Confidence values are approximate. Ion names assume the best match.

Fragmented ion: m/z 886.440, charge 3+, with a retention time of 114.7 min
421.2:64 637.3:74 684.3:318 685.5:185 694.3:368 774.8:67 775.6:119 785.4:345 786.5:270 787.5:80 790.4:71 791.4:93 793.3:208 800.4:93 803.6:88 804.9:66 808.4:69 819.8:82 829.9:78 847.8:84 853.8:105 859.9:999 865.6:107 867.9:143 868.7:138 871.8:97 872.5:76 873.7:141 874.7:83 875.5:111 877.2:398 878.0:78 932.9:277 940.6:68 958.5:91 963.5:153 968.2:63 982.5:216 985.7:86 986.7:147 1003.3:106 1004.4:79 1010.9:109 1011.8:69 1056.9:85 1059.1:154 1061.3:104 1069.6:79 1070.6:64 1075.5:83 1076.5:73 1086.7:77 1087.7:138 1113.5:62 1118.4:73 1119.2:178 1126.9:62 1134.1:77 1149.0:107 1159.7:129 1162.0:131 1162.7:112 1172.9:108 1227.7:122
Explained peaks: 421.2 [y4]; 637.3 [y6]; 694.3 [y7]; 793.3 [y8]; 963.5 [y10]; 1059.1 [y20²⁺]; 1172.9 [y22²⁺]; 775.6 [b7]; 791.4 [b14²⁺]; 847.8 [b15²⁺]; 982.5 [b18²⁺]; 1010.9 [b19²⁺]; 1075.5 [b20²⁺]; 1119.2 [b21²⁺]; 1227.7 [b23²⁺]; 932.9 [b17²⁺ or y18-H2O²⁺]
Top hit: AIENISFDIYKGETLGLVGESGC[+57.0215]GK 99%
Modifications: carbamidomethylation on C23 | Elemental formula: C116H185N29O40S | Protein's organism: Staphylococcus aureus

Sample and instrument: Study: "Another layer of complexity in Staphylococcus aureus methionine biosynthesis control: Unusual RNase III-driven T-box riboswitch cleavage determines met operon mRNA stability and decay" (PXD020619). Species of origin: Staphylococcus aureus subsp. aureus str. Newman. The sample: strain: Newman; material: cells; medium: chemically defined medium without methionine; treatment: methionine addition after methionine deprivation; dose: 10 mM methionine; time: 240 min after methionine addition; method: Orbitrap Elite, label-free. Protease: trypsin. These are CID spectra. Expect fragment mass errors of up to 0.5 m/z.